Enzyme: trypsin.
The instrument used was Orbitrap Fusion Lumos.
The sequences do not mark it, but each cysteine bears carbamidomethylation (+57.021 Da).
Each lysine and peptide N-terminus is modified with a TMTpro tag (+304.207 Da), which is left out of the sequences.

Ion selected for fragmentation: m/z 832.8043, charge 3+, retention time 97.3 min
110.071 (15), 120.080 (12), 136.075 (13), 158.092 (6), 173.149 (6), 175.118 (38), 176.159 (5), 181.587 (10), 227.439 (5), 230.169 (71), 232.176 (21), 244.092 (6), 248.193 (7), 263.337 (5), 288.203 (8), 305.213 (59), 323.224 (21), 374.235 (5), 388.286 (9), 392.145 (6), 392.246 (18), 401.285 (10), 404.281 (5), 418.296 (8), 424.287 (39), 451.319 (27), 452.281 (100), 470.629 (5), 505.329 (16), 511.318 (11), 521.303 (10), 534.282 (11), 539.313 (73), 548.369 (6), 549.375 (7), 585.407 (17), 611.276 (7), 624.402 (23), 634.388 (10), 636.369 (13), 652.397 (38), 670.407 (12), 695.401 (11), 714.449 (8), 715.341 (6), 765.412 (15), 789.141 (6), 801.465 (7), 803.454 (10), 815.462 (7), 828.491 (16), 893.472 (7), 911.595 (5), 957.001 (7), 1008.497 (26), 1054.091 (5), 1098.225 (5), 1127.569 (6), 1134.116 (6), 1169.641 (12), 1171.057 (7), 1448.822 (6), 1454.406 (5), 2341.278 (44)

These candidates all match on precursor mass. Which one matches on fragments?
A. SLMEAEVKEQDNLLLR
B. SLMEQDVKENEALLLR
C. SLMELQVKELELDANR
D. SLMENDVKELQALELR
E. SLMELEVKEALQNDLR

Which one? B, SLMEQDVKENEALLLR.

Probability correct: 99%
Annotated peaks: 158.092 [y1-NH3+]; 175.118 [y1+]; 288.203 [y2+]; 305.213 [intact tag]; 392.246 [b1+]; 401.285 [y3+]; 505.329 [b2+]; 585.407 [y5+]; 636.369 [b3+]; 714.449 [y6+]; 765.412 [b4+]; 828.491 [y7+]; 893.472 [b5+]; 1008.497 [b6+]